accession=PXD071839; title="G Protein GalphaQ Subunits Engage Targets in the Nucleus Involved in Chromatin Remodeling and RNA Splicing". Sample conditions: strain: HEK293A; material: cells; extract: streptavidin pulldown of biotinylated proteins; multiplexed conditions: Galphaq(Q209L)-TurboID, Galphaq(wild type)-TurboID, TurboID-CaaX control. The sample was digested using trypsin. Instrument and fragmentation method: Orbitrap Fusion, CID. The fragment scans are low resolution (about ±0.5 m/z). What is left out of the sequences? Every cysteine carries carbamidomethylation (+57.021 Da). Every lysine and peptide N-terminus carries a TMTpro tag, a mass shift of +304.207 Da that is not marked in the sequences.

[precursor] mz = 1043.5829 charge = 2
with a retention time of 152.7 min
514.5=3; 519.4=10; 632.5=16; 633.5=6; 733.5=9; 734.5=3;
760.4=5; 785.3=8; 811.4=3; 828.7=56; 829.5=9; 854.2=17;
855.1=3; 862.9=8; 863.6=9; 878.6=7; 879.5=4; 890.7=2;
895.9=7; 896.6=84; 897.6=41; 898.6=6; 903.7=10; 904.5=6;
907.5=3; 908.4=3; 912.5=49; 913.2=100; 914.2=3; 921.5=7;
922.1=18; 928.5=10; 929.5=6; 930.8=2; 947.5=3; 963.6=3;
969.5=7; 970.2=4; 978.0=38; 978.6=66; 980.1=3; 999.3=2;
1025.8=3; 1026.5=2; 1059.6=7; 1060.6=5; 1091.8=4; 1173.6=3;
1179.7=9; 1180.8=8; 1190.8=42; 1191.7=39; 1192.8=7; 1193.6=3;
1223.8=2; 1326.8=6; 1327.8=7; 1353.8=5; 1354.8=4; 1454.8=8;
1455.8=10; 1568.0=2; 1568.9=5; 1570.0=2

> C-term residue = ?
Leucine or isoleucine [L/I].

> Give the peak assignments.
760.4 (y7) | 907.5 (y8) | 1190.8 (y10) | 1353.8 (y11) | 1568.0 (y13) | 519.4 (b2) | 733.5 (b4) | 896.6 (b5) | 1179.7 (b7) | 1326.8 (b8) | 1568.9 (b10) | 1173.6 (y10-NH3) | 878.6 (b5-H2O) | 632.5 (y6 or b3) | 734.5 (b4 iso1) | 879.5 (b5-H2O iso1) | 897.6 (b5 iso1) | 1180.8 (b7 iso1) | 1191.7 (y10 iso1) | 1354.8 (y11 iso1) | 1570.0 (b10 iso1)

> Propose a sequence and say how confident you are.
{"TIITYPWFQNSSVIL": "99%"}

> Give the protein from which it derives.
Guanine nucleotide-binding protein subunit alpha-11 (GNA11, P29992), residues 257 to 271 (shared; other genes: 1).

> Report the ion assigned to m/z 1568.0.
It is y13 at m/z 1568.0: the last 13 residues (ITYPWFQNSSVIL), charge 1+.

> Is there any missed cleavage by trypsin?
Missed sites: 0.